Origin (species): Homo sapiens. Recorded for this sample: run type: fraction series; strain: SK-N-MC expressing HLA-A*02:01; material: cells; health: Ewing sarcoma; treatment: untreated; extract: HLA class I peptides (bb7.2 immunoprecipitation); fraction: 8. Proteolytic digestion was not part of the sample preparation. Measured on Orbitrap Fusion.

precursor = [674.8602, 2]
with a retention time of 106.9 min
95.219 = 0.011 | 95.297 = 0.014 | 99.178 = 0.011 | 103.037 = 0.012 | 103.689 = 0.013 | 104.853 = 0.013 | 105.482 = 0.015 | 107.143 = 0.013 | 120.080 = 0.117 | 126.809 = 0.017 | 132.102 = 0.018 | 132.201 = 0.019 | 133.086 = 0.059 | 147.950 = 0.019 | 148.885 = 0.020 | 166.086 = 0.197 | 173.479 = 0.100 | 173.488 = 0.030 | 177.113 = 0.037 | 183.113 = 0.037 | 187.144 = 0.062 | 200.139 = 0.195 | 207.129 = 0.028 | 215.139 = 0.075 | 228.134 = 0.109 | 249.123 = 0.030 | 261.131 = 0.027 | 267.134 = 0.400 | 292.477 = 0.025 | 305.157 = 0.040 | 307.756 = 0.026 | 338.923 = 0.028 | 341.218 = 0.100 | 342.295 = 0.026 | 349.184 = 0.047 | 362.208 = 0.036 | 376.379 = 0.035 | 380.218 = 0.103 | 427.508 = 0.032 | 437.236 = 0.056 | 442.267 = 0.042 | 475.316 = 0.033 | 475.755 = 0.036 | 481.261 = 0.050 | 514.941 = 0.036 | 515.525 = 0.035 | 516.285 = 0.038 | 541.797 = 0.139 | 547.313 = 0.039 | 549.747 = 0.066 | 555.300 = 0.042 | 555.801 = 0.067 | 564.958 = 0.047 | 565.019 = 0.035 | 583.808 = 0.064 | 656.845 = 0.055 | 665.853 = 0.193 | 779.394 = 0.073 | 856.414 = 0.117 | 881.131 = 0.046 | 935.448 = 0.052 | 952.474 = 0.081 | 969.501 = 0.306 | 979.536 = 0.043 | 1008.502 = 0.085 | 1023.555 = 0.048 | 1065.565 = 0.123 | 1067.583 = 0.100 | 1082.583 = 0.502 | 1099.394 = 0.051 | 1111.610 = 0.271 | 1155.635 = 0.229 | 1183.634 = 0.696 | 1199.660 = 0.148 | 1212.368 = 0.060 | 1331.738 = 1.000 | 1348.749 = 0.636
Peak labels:
120.080 Imm-F
166.086 y1
187.144 LT-CO internal
200.139 a2
215.139 LT internal
228.134 b2
249.123 y2-H2O
267.134 y2
341.218 b3
362.208 y3-H2O
380.218 y3
442.267 b4
665.853 parent-H2O²⁺
779.394 y7
856.414 b8
952.474 b9-NH3
969.501 b9
1008.502 y9
1065.565 b10-NH3
1082.583 b10
1155.635 a11
1183.634 b11
Proposed peptides:
1. NLLTQDNGILTF: confident, 99%
Theoretical neutral mass: 1347.7034 Da | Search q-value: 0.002 | Order taken from the database: N1-L2, D6-G8